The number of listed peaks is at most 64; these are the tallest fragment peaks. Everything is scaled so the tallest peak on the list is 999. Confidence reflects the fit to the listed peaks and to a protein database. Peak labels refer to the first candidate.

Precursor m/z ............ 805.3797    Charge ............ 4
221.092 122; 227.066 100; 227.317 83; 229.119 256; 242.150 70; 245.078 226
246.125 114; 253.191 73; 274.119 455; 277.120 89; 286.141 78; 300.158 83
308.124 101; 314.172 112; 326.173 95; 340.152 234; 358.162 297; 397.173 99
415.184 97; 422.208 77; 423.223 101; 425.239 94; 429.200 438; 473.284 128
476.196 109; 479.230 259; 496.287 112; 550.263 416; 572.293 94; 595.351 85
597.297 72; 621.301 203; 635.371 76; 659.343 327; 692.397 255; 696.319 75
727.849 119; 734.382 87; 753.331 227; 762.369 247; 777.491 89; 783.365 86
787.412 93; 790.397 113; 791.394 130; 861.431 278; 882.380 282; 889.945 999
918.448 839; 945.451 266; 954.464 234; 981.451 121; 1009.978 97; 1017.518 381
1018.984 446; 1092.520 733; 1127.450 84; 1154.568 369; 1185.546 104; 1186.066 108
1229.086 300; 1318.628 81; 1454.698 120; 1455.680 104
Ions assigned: 473.284 = y4; 659.343 = y6 +GE; 790.397 = y7 +M; 861.431 = y8 +A; 918.448 = y9 +G; 1017.518 = y10 +V; 1154.568 = y11 +H; 1454.698 = y13 +HY; 727.849 = y13^2; 889.945 = y16^2 +PVQ; 954.464 = y17^2 +E; 1018.984 = y18^2 +E; 1092.520 = y19^2 +F; 1185.546 = y20^2 +W; 1229.086 = y21^2 +S; 314.172 = b3 +ALE; 429.200 = b4 +D; 762.369 = b7 +LGY; 422.208 = y8-18^2; 783.365 = y14-17^2; 945.451 = y17-18^2; 1009.978 = y18-18^2; 221.092 = internal-GY; 227.066 = internal-ED-18; 229.119 = internal-DL; 245.078 = internal-ED; 246.125 = internal-SW-28; 274.119 = internal-SW; 277.120 = internal-FE; 286.141 = internal-DLG; 300.158 = internal-EVA; 308.124 = internal-GYS; 326.173 = internal-EPV; 340.152 = internal-LED-18; 358.162 = internal-LED; 415.184 = internal-EDLG
Proposed peptide: ALEDLGYSWFEEPVQHYHVGAMGEVAQR
P(correct): 99%
Molecular formula: C145H208N38O44S
Precursor mass error: -0.9 ppm
Explained intensity: 71%
Bonds covered: 16 of 27
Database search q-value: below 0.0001
Source protein: Mandelate racemase/muconate lactonizing enzyme, C-terminal domain protein (Pden_0244, A1AYL4)
Organism: Paracoccus denitrificans
Residues whose order the peaks leave open: A1-E3, L5-Y7, P13-Q15, H16-Y17, G23-E24, V25-R28

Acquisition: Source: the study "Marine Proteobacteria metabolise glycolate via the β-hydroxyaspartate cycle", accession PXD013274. The material is from Paracoccus denitrificans PD1222. Sample conditions: strain: PD1222; material: cells; time: mid-exponential phase; extract: SDS lysate, tryptic peptides (SP3). enzyme=trypsin. Instrument for these spectra: Q Exactive.